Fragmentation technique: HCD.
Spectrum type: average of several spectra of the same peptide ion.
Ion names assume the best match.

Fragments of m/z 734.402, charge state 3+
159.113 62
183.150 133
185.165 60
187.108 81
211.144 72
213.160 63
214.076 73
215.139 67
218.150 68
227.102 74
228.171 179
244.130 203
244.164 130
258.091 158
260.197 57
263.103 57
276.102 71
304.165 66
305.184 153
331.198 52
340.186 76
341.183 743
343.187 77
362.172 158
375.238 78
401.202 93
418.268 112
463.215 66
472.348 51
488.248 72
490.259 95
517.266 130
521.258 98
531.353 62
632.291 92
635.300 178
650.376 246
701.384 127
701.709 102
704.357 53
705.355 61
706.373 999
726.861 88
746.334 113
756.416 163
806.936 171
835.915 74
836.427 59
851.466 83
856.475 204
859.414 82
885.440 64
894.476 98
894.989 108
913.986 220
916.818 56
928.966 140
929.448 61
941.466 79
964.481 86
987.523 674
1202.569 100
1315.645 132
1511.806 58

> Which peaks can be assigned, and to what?
218.150 y2, 305.184 y3, 418.268 y4, 531.353 y5, 650.376 y12 2+, 1511.806 y14, 756.416 y14 2+, 806.936 y15 2+, 856.475 y16 2+, 913.986 y17 2+, 701.384 y19 3+, 228.171 b2, 375.238 b3, 490.259 b4, 835.915 b15 2+, 211.144 b2-NH3, 885.440 b8-NH3, 941.466 b9-H2O, 362.172 int. FDV, 463.215 int. FDVT, 701.709 y19 3+ M+1, 836.427 b15 2+ M+1

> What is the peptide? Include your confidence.
VKFDVTPDGRVDNVQILSAK
Probability: 0.99